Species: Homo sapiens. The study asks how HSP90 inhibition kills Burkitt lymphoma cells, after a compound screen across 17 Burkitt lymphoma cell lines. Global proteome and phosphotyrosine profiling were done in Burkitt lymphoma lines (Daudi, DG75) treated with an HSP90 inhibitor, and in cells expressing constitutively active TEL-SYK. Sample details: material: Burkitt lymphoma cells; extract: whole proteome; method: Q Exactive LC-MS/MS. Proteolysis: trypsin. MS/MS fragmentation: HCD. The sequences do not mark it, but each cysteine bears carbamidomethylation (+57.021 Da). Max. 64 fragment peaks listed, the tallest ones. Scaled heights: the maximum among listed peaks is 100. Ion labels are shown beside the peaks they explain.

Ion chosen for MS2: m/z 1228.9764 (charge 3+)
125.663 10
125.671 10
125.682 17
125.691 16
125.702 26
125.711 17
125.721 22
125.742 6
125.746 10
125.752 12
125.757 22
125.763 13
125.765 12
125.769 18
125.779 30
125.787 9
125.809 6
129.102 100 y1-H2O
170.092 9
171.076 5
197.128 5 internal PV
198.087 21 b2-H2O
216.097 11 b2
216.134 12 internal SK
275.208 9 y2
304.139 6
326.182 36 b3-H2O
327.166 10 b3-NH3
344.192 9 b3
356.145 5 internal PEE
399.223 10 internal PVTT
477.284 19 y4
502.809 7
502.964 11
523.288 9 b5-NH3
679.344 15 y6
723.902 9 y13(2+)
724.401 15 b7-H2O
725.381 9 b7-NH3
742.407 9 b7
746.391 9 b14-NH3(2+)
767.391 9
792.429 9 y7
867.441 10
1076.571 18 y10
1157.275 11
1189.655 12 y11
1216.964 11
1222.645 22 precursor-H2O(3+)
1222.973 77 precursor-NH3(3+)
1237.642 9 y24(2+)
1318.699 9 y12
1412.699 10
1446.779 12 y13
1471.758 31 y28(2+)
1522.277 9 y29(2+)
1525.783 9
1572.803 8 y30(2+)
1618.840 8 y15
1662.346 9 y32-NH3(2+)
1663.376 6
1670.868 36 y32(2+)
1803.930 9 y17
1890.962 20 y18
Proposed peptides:
* QSKPVTTPEEIAQVATISANGDKEIGNIISDAMKK as its M+1 isotope (confidence 90%)
Mods: none; Elemental formula: C157H267N43O56S; Monoisotopic mass: 3682.9088 Da; Protein: 60 kDa heat shock protein, mitochondrial (HSPD1, P10809); Residues: 158-192; Species: Homo sapiens; Precursor neutral mass: 3683.907 Da (M+1 peak); Residues the ladder does not order: Q1-S2, P4-V5, P8-I11, A12-I17, A19-N20, G21-D22, G26-I28, S30-D31, A32-M33